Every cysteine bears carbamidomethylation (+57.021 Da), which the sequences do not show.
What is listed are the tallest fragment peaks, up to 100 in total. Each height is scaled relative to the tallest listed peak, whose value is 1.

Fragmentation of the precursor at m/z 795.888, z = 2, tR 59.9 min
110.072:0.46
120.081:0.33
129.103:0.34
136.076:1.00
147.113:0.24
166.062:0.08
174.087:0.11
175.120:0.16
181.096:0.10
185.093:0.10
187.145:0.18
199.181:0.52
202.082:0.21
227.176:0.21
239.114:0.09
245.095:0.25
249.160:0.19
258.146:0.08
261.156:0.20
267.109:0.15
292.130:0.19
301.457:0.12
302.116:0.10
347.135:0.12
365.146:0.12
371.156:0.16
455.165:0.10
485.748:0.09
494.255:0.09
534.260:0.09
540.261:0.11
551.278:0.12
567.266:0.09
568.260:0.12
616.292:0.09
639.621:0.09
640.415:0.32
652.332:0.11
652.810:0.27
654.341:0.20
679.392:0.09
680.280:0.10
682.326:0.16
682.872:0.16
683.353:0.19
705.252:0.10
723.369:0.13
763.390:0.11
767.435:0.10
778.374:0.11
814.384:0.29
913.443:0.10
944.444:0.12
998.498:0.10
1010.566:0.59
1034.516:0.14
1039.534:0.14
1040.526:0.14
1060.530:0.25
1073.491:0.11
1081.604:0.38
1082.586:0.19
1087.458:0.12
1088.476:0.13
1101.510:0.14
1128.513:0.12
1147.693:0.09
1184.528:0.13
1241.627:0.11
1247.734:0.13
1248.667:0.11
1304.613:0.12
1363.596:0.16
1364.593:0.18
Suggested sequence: LIYQEYETGKEAF (0.85)
Chemical formula: C74H107N15O24
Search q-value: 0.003
Peptide ends: one end was not made by the enzyme
Stretches of unproven order: Y3-Q4, Y6-E7, K10-F13
Fragment matches:
| m/z | ion |
|---|---|
| 120.081 | imm(F) |
| 136.076 | imm(Y) |
| 199.181 | a2 |
| 227.176 | b2 |
| 494.255 | y4 |
| 534.260 | y5-17 |
| 551.278 | y5 |
| 652.332 | y6 |
| 944.444 | y8 |
| 1073.491 | y9 |
| 1184.528 | y10-17 |
| 1364.593 | y11 |

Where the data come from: Sampled organism(s): Danio rerio. Proteins were digested with trypsin. Recorded with HCD fragmentation (instrument: Q Exactive HF).